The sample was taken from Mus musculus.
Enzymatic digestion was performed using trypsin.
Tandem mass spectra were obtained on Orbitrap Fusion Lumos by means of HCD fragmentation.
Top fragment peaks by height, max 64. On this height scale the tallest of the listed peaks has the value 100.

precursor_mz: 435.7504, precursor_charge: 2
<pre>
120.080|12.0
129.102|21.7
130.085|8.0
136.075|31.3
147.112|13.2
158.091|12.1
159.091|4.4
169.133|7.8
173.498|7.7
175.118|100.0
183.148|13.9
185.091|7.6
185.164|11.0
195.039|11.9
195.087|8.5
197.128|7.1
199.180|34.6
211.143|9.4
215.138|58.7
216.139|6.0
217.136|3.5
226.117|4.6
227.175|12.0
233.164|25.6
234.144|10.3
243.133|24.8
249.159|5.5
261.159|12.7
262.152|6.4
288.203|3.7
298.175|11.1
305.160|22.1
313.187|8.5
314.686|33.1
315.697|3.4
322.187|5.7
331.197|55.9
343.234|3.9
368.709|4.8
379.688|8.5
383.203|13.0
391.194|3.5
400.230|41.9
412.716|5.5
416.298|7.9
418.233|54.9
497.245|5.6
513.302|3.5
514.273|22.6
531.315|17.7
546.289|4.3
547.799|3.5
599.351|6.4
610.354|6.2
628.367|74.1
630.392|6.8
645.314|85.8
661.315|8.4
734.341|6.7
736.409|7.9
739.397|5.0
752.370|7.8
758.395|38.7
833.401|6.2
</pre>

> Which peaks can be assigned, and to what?
y1-H2O: 129.102
y1-NH3: 130.085
y1: 147.112
a2: 215.138
a2 isotope: 216.139
y2: 234.144
b2: 243.133
internal-PLS: 298.175
y3-H2O: 313.187
y6++: 314.686
y3: 331.197
y4: 418.233
y5-H2O: 513.302
y5: 531.315
y6-H2O: 610.354
y6: 628.367
y7-H2O: 739.397

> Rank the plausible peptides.
* IEPLSPSK | 0.99

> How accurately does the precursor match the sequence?
Calc. m/z 435.7502, error +0.5 ppm.